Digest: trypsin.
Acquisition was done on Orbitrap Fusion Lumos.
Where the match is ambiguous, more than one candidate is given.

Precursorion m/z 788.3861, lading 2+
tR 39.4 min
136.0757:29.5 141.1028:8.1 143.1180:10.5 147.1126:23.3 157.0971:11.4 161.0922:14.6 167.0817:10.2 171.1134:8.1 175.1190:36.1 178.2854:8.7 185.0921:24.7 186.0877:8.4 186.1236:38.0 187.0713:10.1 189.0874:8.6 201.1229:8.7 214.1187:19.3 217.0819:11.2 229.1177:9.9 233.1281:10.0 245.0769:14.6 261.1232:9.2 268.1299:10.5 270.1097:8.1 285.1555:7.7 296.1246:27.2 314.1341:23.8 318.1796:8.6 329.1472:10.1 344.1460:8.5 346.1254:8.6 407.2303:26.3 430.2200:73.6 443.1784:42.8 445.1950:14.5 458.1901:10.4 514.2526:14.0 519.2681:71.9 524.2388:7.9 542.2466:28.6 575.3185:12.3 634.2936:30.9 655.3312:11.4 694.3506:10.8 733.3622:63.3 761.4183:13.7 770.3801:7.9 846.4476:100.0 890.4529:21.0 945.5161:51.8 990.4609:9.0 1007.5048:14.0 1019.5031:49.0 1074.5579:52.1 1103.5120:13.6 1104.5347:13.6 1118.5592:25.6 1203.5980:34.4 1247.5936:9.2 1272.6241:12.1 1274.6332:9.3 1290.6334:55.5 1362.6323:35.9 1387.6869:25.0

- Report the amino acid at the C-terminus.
  Arginine (R).

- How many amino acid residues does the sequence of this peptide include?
  It contains 14 residues.

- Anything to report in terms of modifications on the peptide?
  No, none to report.

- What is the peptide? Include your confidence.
  #1 TSPSEEVIVDAWSR | firm

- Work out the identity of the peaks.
  internal SP-CO at 157.10, a(2) at 161.09, internal SP-H2O at 167.08, y(1) at 175.12, internal SP at 185.09, internal DA at 187.07, b(2) at 189.09, internal EV-CO at 201.12, internal SE at 217.08, internal EV at 229.12, b(3)-H2O at 268.13, internal PSE-H2O at 296.12, internal PSE at 314.13, internal SEE at 346.13, y(3)-H2O at 430.22, internal PSEE at 443.18, internal SEEV at 445.20, y(4) at 519.27, internal PSEEV at 542.25, y(5) at 634.29, internal PSEEVI at 655.33, y(12)++ at 694.35, y(6) at 733.36, y(7) at 846.45, y(8) at 945.52, y(9) at 1074.56, y(10) at 1203.60, y(11)-H2O at 1272.62, y(11) at 1290.63, y(12) at 1387.69